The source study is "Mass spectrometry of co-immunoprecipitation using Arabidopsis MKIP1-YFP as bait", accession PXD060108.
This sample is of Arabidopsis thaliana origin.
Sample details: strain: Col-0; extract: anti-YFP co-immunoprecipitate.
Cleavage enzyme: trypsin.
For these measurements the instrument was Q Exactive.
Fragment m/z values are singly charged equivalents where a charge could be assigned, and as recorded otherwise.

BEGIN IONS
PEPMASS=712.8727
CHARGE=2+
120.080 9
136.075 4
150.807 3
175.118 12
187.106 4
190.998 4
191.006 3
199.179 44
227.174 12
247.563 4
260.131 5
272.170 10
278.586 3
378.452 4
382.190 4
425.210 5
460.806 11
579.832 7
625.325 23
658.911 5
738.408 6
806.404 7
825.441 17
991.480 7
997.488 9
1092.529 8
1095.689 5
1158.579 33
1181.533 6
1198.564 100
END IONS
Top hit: IISNGDSISIYSR - 99%
Monoisotopic mass: 1423.7307 Da
Mass error: +0.1 ppm
Order not shown by the fragments: S3-N4, G5-D6, S9-I10, Y11-S12
Fragment matches: 175.12 y1 +R | 425.21 y3 +YS | 625.33 y5 +SI | 738.41 y6 +I | 825.44 y7 +S | 997.49 y9 +GD | 1198.56 y11 +SN | 227.17 b2 +II | 1181.53 y11-NH3 | 199.18 a2 | 136.08 imm(Y)